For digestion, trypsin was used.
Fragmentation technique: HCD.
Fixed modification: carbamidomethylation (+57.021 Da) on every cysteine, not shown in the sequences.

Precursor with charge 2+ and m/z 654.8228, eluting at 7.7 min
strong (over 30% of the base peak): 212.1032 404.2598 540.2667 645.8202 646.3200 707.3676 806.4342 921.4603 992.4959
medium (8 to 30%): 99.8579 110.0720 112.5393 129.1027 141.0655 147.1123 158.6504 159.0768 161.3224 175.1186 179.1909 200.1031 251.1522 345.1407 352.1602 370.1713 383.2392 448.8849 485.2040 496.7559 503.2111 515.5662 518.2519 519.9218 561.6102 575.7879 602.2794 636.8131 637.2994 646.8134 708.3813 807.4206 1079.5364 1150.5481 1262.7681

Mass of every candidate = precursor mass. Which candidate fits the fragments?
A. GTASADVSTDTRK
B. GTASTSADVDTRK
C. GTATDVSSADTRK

GTASADVSTDTRK, choice A.

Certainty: confident, 99%
Peak labels: y1 at 147.1123; y3 at 404.2598; y6 at 707.3676; y7 at 806.4342; y8 at 921.4603; y9 at 992.4959; y9^2+ at 496.7559; y10 at 1079.5364; y10^2+ at 540.2667; y11 at 1150.5481; y11^2+ at 575.7879; b2 at 159.0768; b6 at 503.2111; b7 at 602.2794; y1-18 at 129.1027; b2-18 at 141.0655; b3-18 at 212.1032; b5-18 at 370.1713; b6-18 at 485.2040; p-18^2+ at 645.8202; p-17^2+ at 646.3200; internal ASAD at 345.1407